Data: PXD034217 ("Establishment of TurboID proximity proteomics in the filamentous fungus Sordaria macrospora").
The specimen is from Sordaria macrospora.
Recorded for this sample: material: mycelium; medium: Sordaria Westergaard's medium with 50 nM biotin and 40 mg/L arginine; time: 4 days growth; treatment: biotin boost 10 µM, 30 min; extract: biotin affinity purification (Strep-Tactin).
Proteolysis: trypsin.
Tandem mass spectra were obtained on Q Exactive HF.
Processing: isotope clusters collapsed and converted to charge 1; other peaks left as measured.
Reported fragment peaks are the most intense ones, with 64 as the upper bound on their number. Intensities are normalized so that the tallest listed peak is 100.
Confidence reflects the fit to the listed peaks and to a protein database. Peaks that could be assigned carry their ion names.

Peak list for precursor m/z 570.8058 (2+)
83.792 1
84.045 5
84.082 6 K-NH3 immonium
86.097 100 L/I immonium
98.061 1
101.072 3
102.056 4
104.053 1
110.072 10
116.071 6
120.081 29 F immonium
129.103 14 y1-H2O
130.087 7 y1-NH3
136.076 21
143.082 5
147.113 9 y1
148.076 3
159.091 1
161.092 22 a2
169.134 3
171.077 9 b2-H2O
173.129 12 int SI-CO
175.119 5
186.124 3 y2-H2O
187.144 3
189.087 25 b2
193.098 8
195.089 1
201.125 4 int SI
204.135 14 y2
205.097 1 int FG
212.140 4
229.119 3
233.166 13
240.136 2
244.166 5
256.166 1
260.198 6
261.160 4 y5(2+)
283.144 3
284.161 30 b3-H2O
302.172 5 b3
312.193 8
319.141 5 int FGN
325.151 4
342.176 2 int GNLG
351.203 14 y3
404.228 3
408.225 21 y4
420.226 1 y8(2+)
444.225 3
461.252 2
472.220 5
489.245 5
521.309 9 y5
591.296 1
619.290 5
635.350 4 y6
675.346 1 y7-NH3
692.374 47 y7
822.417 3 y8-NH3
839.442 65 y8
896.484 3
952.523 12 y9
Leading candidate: TSIFGNLGFGK
Certainty: high, 99%
PTMs: none
Formula: C53H81N13O15
Precursor mass error: -0.4 ppm
Matched intensity: 75%
Bonds covered: 9 of 10
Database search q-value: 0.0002
Source protein: PH domain-containing protein (SMACR_00211, A0A8S9A1B3)
Protein positions: 299-309
Taxon: Sordaria macrospora
Neutral mass: 1139.597 Da